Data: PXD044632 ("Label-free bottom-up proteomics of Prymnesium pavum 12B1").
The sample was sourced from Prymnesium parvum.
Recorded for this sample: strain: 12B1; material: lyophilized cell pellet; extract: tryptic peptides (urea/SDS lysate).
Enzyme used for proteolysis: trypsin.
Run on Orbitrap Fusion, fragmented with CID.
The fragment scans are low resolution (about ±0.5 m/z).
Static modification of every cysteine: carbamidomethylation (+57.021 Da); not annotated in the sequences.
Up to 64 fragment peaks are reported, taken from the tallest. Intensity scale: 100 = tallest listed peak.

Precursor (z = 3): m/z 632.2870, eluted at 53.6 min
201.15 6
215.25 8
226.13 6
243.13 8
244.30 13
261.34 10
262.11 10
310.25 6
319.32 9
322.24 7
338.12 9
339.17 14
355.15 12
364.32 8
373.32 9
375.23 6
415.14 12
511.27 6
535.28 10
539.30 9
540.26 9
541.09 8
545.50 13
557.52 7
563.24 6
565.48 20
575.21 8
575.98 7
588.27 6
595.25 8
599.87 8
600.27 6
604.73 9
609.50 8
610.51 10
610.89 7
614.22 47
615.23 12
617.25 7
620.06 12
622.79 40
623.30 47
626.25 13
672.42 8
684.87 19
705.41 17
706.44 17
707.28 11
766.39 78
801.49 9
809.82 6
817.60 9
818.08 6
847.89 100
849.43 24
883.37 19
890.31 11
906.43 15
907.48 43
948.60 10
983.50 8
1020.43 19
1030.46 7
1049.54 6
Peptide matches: {"SLYYENIEGGHGGAADNK": 0.90}
Modifications: none
Elemental formula: C81H119N23O30
Error: -5.4 ppm
Matched intensity: 41%
Bonds covered: 7 of 17
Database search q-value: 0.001
Protein's organism: Prymnesium parvum
Measured neutral mass: 1893.839 Da
Fragment matches: 261.34 = y2 | 575.21 = y6 | 563.24 = y12(2+) | 684.87 = y14(2+) | 766.39 = y15(2+) | 847.89 = y16(2+) | 201.15 = b2 | 364.32 = b3 | 535.28 = b9(2+) | 818.08 = b16(2+) | 243.13 = y2-H2O | 614.22 = y7-H2O | 623.30 = b11-H2O(2+) | 883.37 = y10 or b7 | 615.23 = y7-H2O isotope